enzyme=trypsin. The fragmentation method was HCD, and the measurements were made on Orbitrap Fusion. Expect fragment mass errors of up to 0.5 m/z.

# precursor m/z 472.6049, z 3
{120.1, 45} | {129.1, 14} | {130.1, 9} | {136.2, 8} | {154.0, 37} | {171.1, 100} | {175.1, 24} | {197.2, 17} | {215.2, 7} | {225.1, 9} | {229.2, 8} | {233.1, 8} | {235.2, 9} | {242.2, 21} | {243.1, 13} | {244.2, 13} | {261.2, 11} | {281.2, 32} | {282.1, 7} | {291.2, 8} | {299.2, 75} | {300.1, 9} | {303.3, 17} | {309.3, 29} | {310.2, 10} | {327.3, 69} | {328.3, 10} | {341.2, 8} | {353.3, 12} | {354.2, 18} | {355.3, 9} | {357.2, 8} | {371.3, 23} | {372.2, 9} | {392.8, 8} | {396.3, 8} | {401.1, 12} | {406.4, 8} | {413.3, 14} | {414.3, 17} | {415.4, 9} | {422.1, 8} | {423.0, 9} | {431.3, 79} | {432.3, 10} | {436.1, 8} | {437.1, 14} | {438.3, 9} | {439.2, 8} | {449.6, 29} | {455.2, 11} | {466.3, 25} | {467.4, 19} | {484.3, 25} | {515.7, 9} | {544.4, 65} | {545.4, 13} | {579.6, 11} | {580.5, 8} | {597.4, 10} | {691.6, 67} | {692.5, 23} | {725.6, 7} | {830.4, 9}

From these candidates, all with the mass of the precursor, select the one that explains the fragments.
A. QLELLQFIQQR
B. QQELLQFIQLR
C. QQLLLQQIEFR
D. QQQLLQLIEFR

QLELLQFIQQR, listed as A.

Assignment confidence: 0.99
What each peak is: 431.3: y3 | 299.2: b5++ | 691.6: y5 | 544.4: y4 | 120.1: F immonium | 466.3: b4-H2O | 484.3: b4 | 175.1: y1 | 692.5: y5 isotope | 371.3: b3 | 242.2: b2 | 354.2: b3-NH3 or b6-H2O++ | 303.3: y2 | 413.3: y3-H2O | 545.4: y4 isotope | 353.3: b3-H2O | 432.3: y3 isotope | 597.4: b5 | 725.6: b6